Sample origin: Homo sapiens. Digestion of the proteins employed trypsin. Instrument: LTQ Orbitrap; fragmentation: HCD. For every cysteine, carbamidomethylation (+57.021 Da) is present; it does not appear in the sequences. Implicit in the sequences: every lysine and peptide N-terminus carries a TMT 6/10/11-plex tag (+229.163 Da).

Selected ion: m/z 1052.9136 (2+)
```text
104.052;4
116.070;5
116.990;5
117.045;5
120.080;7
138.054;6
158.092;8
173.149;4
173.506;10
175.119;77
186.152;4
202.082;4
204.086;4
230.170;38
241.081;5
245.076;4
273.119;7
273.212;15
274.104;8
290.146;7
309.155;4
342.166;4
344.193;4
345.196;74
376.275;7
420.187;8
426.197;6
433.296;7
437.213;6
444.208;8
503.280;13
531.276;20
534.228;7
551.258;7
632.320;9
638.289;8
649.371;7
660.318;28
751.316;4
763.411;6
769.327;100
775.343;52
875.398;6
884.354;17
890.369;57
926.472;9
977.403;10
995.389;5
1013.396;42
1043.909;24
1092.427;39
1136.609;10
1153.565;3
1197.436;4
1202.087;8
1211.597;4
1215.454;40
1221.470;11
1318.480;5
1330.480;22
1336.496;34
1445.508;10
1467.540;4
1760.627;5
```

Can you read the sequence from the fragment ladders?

A neutral mass of 2103.813 Da follows from the precursor at m/z 1052.9136 with charge 2+.

y series (read from the C-terminus; start 19.018, water plus a proton):
y1 175.119: +156.101 = R
y2 290.146: +115.027 = D
y3 437.213: +147.067 = F
y4 551.258: +114.045 = N
y5 638.289: +87.031 = S
y6 769.327: +131.038 = M
y7 884.354: +115.027 = D
y8 1013.396: +129.042 = E
y10 1215.454: +202.058 = a gap that may be A + M, or D + S (this step gives no order)
y11 1330.480: +115.026 = D
y12 1445.508: +115.028 = D
y14 1760.627: +315.119 = a gap that may be E + W (this step gives no order)
The whole peptide (MH+) lies 344.19 above the last y ion, matching D with the terminal +229.16

Reading the b ions from the N-terminus, with a proton (1.007) as the start:
b1 345.196: +344.189 = D with the terminal +229.16
b2 531.276: +186.080 = W
b3 660.318: +129.042 = E
b4 775.343: +115.025 = D
b5 890.369: +115.026 = D
b6 977.403: +87.034 = S
b7 1092.427: +115.024 = D
b8 1221.470: +129.043 = E
b9 1336.496: +115.026 = D
b10 1467.540: +131.044 = M

The sequence assigned to this spectrum is DWEDDSDEDMSNFDR, and its computed mass is 2103.817 Da.

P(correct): 0.99
Identified fragments:
imm M: 104.05
imm F: 120.08
y1-NH3+: 158.09
y1+: 175.12
internal SN: 202.08
tag ion: 230.17
internal ED: 245.08
y2-NH3+: 273.12
y2+: 290.15
b1+: 345.20
y3-NH3+: 420.19
y3+: 437.21
a2+: 503.28
b2+: 531.28
y4-NH3+: 534.23
y4+: 551.26
a3+: 632.32
y5+: 638.29
b3+: 660.32
y6-H2O+: 751.32
y6+: 769.33
b4+: 775.34
y7+: 884.35
b5+: 890.37
b6+: 977.40
y8-H2O+: 995.39
y8+: 1013.40
precursor-H2O++: 1043.91
b7+: 1092.43
y10-H2O+: 1197.44
y10+: 1215.45
b8+: 1221.47
b9-H2O+: 1318.48
y11+: 1330.48
b9+: 1336.50
y12+: 1445.51
b10+: 1467.54
y14+: 1760.63